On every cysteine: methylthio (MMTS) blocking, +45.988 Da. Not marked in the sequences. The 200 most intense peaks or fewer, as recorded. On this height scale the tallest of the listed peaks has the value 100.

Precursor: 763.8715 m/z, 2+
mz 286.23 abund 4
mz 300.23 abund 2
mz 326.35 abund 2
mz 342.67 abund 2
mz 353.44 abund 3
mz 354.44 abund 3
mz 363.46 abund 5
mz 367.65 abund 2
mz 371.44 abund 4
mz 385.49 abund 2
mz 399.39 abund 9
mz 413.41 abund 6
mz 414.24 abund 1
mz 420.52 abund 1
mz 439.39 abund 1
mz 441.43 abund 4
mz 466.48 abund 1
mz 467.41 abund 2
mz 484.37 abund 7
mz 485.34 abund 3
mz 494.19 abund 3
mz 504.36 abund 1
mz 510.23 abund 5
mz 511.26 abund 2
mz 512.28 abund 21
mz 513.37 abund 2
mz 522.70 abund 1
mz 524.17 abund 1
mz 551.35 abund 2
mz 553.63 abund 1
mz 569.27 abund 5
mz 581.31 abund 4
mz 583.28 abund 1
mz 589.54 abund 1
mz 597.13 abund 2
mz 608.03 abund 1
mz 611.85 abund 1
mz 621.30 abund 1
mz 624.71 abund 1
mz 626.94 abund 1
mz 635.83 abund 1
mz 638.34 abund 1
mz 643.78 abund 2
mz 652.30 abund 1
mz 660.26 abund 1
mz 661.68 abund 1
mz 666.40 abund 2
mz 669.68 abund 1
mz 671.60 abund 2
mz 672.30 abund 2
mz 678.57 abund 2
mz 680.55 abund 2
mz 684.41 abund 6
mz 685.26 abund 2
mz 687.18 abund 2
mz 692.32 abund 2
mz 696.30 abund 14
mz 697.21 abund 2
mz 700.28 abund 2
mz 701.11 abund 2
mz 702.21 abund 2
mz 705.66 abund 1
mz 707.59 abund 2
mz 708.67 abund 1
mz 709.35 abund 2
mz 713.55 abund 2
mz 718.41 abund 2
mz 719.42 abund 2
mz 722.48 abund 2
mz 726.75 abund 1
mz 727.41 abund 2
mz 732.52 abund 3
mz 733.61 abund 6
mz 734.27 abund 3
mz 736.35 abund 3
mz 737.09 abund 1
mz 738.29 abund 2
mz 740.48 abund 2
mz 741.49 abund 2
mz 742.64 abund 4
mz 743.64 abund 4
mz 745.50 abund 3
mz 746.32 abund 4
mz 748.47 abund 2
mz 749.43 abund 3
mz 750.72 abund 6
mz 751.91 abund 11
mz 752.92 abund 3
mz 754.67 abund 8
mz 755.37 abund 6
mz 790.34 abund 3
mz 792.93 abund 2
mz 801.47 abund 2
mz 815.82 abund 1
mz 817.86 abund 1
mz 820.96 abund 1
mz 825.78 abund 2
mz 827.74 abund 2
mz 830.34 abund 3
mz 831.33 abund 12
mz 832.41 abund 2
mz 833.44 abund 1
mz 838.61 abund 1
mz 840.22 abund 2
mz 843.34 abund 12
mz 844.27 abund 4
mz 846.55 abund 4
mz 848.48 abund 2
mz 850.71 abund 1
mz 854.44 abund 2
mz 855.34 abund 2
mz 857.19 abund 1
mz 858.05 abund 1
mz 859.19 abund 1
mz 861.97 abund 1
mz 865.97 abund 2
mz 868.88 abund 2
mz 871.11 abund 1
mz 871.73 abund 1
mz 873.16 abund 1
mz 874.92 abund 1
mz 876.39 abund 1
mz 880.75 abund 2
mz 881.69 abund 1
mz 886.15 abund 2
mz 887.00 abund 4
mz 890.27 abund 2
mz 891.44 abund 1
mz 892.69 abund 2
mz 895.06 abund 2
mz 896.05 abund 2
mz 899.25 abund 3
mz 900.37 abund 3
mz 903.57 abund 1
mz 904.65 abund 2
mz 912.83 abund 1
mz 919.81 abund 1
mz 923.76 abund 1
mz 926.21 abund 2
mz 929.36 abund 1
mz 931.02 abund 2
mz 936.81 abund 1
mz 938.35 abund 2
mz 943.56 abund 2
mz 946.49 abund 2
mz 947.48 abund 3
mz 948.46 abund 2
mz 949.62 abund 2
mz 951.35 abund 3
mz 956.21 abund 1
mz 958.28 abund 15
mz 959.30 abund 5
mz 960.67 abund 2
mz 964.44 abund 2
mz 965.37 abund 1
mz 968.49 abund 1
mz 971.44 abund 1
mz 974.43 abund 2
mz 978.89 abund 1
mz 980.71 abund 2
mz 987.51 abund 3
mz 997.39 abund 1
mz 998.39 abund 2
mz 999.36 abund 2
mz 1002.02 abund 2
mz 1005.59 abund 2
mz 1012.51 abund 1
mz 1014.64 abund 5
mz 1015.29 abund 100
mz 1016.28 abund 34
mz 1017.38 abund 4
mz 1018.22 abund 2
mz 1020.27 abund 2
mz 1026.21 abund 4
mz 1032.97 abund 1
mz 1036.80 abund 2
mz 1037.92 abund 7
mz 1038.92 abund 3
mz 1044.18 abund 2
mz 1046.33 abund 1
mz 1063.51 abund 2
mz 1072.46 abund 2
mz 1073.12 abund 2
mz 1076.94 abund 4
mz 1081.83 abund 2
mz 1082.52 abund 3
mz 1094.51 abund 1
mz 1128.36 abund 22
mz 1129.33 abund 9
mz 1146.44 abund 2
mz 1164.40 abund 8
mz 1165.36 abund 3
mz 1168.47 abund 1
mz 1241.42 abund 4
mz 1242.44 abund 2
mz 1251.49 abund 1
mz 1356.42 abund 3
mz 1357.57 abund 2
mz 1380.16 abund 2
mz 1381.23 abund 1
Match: VADLLGDFDAFSEK - 99%
Elemental formula: C69H103N15O24
Calculated mass: 1525.7300 Da
Error: -1.0 ppm
Matched intensity: 47%
Cleavages seen: 9 of 13
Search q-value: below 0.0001
Organism: Bemisia tabaci
Precursor neutral mass: 1525.728 Da
Order not shown by the fragments: V1-D3, S12-K14
Peak annotations: 1015.29 y9; 1016.28 y9+i; 1128.36 y10; 512.28 b5; 958.28 y8; 696.30 y6; 843.34 y7; 831.33 b8; 399.39 b4; 1129.33 y10+i; 754.67 precursor-H2O^2; 1164.40 b11; 484.37 a5; 684.41 b7; 959.30 y8+i; 510.23 y4; 569.27 b6; 286.23 b3; 844.27 y7+i; 581.31 y5; 494.19 b5-H2O; 1165.36 b11+i; 697.21 y6+i; 513.37 b5+i; 551.35 b6-H2O; 946.49 b9; 832.41 b8+i; 511.26 y4+i; 685.26 b7+i

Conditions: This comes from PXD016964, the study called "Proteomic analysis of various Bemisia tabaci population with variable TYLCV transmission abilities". The sample under study is from Bemisia tabaci. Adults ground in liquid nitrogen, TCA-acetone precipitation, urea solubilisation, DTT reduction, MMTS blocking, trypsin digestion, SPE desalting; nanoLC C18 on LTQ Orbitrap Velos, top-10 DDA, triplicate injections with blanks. Sample conditions: material: whole adult insects; medium: cotton seedlings. The enzyme used for digestion was trypsin. MS instrument: LTQ Orbitrap Velos. The fragment scans are low resolution (about ±0.5 m/z).